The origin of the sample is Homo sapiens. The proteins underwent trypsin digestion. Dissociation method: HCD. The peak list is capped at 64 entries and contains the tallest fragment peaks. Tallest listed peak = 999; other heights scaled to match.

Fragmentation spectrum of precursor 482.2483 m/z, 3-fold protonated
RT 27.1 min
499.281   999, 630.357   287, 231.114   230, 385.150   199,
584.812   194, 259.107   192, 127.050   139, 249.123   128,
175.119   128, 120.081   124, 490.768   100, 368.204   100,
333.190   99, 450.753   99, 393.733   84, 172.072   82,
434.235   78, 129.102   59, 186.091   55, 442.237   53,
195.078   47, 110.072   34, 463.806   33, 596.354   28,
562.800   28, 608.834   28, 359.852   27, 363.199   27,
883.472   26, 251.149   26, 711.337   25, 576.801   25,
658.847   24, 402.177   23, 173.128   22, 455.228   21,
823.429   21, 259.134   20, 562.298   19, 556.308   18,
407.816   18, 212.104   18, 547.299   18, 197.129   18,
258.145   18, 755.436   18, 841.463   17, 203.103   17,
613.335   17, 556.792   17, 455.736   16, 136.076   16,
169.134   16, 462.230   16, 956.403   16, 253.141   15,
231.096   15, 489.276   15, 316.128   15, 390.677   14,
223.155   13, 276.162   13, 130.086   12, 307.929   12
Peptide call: EFGNPNRPVASTR, 0.99
PTMs: none | Precursor error: +0.8 ppm | Explained intensity: 65% | From protein: 18S rRNA aminocarboxypropyltransferase (TSR3, Q9UJK0) | Neutral mass: 1443.723 Da | Residues the ladder does not order: E1-F2, G3-N4, P8-V9, S11-T12
Annotation:
* 120.081 = immonium F
* 169.134 = int PV-CO
* 172.072 = int GN
* 175.119 = y1
* 197.129 = int PV
* 212.104 = int NP
* 249.123 = a2
* 258.145 = int VAS
* 259.107 = b2-H2O
* 316.128 = b3-H2O
* 363.199 = y3
* 368.204 = int PNR
* 393.733 = y7^2
* 434.235 = y4
* 442.237 = y8-NH3^2
* 450.753 = y8^2
* 490.768 = y9-NH3^2
* 499.281 = y9^2
* 547.299 = y10-H2O^2
* 584.812 = y11^2
* 613.335 = y6-NH3
* 630.357 = y6
* 883.472 = y8-NH3